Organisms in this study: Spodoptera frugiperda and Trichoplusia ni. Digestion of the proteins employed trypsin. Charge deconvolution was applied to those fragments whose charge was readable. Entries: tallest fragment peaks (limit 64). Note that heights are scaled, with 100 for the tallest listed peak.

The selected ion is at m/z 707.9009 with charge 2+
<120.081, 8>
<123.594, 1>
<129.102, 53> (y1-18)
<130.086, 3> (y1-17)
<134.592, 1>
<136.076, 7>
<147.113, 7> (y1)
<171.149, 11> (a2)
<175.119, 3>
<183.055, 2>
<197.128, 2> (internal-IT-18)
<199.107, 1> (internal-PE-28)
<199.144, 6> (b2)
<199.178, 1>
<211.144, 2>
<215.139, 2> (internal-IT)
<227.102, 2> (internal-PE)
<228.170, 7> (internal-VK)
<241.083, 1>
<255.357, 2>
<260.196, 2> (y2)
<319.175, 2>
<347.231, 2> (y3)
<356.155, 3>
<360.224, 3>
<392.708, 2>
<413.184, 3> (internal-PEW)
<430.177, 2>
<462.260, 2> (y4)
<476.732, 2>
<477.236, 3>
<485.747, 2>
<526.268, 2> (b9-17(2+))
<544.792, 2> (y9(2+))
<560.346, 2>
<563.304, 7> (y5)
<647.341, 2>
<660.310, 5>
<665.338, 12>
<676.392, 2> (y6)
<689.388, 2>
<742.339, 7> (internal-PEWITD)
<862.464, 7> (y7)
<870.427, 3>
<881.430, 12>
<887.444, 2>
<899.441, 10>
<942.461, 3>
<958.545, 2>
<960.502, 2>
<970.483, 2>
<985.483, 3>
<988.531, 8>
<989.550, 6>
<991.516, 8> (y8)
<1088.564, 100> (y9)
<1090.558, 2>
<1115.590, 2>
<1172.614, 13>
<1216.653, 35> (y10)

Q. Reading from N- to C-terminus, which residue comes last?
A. Lysine, written K.

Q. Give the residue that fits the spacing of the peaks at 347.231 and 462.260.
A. The gap equals 115.029 and corresponds to aspartate (D), which has a residue mass of 115.027.

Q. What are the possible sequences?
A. VVKPEWITDSLK (prob. 99%)

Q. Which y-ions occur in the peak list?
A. y1, y2, y3, y4, y5, y6, y7, y8, y9 and y10.

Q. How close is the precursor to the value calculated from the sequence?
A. Computed m/z 707.9007, giving +0.3 ppm error.

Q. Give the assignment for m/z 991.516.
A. The peak at m/z 991.516 comes from y8, that is, the last 8 residues (EWITDSLK), charge 1+.